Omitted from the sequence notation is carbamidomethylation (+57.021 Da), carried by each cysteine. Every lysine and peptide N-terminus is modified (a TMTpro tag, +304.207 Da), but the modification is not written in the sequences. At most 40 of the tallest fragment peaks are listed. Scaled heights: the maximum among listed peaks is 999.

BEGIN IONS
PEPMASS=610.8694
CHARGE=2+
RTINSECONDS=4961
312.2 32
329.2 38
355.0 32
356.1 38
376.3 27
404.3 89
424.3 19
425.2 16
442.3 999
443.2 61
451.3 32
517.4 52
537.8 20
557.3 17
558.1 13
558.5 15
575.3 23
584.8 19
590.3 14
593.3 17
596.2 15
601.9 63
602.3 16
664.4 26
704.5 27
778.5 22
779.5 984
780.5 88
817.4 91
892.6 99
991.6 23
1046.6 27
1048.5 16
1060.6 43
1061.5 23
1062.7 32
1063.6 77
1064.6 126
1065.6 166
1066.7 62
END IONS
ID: VIFDLPGR
Chance of being right: 99%
PTMs: only the fixed ones
Calculated monoisotopic mass: 1219.7249 Da
Mass error: -0.6 ppm
Bond coverage: 6 of 7
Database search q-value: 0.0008
Precursor neutral mass: 1219.724 Da
Termini: one end was not made by the enzyme
Ions assigned: y3-17 (312.2) | y3 (329.2) | a1 (376.3) | b1 (404.3) | y4 (442.3) | y4 M+1 (443.2) | b2 (517.4) | precursor-18^2 (601.9) | b3 (664.4) | y6 (704.5) | b4 (779.5) | b4 M+1 (780.5) | y7 (817.4) | b5 (892.6) | b7 (1046.6)

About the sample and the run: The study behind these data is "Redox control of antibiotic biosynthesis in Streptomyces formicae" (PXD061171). This one is from Streptomyces formicae. Sample conditions: material: whole-cell biomass; medium: SFM agar; time: 5 days growth. The digestion used trypsin. The fragmentation method was CID, and the measurements were made on Orbitrap Eclipse. Fragment masses are of low resolution, good to about 0.5 m/z.